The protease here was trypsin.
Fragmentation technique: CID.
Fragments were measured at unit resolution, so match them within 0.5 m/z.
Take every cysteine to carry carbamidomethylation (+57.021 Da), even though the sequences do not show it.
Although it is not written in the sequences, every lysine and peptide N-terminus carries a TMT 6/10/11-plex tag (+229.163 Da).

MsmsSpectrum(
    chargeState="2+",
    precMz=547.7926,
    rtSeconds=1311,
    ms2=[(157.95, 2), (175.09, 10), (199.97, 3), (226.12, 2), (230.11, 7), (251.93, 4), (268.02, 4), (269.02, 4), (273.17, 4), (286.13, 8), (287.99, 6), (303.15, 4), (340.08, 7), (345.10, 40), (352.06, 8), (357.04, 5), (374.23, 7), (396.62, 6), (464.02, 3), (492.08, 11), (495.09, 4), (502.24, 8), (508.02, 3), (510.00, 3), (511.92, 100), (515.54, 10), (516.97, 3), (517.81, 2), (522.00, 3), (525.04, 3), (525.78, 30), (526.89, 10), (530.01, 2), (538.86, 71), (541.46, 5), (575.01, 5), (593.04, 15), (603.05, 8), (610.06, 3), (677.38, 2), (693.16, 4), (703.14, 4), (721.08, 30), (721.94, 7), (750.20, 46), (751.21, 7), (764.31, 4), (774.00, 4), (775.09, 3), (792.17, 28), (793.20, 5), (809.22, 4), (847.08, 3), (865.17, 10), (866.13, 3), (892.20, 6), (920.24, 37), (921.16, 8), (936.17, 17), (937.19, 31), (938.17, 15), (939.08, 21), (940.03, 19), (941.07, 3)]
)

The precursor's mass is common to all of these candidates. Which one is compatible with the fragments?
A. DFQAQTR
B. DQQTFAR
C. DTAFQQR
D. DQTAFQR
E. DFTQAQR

DFTQAQR, labeled E.

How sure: 0.99
Fragment annotation: 157.95 [y1-NH3] | 175.09 [y1] | 303.15 [y2] | 345.10 [b1] | 357.04 [y3-NH3] | 464.02 [a2] | 492.08 [b2] | 502.24 [y4] | 538.86 [p-H2O^2] | 575.01 [b3-H2O] | 593.04 [b3] | 603.05 [y5] | 703.14 [b4-H2O] | 721.08 [b4] | 721.94 [b4 isotope] | 750.20 [y6] | 751.21 [y6 isotope] | 792.17 [b5] | 793.20 [b5 isotope] | 920.24 [b6] | 921.16 [b6 isotope]